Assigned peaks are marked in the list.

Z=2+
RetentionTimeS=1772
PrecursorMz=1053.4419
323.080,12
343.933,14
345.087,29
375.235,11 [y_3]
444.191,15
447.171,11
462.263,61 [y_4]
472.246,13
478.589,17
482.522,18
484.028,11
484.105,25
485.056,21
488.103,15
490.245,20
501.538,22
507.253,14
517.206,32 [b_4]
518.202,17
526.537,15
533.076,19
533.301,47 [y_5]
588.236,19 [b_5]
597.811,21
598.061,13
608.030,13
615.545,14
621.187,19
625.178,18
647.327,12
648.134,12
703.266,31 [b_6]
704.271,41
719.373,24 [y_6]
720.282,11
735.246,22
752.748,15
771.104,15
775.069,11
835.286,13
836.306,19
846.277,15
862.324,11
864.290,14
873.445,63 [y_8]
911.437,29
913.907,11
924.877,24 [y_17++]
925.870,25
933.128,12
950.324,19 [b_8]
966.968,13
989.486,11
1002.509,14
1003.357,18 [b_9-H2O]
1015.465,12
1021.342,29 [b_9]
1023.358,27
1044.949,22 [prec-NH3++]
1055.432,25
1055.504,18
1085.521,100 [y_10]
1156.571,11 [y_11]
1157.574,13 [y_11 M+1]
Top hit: (+57.02)-AEVC(+57.02)ADC(+57.02)SAPDPGWASISR
Confidence: medium
Competing matches: none in contention
Observed mass: 2104.869 Da

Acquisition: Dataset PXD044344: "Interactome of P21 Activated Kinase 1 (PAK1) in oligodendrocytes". In terms of species, the sample is from Rattus norvegicus. Experimental condition: material: primary oligodendrocyte culture cells; treatment: anti-PAK1 immunoprecipitation; time: 4 days in vitro; extract: PAK1 immunoprecipitate, in-gel trypsin digest. Digestion was done with trypsin. Instrument used: timsTOF Pro.